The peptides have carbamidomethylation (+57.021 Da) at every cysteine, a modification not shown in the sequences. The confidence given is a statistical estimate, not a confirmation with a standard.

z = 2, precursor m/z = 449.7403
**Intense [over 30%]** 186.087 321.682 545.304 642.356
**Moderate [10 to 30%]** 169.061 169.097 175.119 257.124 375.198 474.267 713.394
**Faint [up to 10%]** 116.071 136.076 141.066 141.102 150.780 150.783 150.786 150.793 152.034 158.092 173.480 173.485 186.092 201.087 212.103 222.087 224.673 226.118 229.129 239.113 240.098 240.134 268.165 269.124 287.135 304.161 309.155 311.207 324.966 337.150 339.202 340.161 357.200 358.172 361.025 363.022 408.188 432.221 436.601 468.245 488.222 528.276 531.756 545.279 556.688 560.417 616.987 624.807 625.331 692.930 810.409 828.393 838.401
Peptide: ANAPAVAER
Estimated confidence: 99%
Alternative assignments: none found
Modifications: none
Elemental formula: C37H63N13O13
Calculated mass: 897.4668 Da
Precursor mass error: -0.9 ppm
Backbone bonds with an ion: 7 of 8
Species: Chlamydomonas reinhardtii
Observed mass: 897.466 Da
Peak assignments: 175.119 [y1], 304.161 [y2], 375.198 [y3], 474.267 [y4], 545.304 [y5], 642.356 [y6], 321.682 [y6 2+], 713.394 [y7], 357.200 [y7 2+], 186.087 [b2], 257.124 [b3], 287.135 [y2-NH3], 358.172 [y3-NH3], 528.276 [y5-NH3], 625.331 [y6-NH3], 810.409 [y8-NH3], 169.061 [b2-NH3], 239.113 [b3-H2O], 240.098 [b3-NH3], 337.150 [b4-NH3], 408.188 [b5-NH3], 158.092 [a2], 229.129 [a3], 141.102 [int(AP-CO)], 169.097 [int(AP)], 201.087 [int(AE)], 240.134 [int(APA)], 268.165 [int(PAV)], 339.202 [int(APAV)], 468.245 [int(PAVAE)]

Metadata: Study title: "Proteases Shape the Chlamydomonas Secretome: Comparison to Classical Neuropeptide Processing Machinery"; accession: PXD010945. Taxonomy: Chlamydomonas reinhardtii. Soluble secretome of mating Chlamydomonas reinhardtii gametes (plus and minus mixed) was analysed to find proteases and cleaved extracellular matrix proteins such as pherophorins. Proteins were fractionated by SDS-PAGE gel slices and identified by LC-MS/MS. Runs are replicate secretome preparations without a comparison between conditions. Conditions of this sample: material: soluble secretome of mating gametes; extract: SDS-PAGE gel slice, tryptic digest. Digestion enzyme: trypsin. Mass spectrometer: Orbitrap Fusion. Fragmentation method: HCD.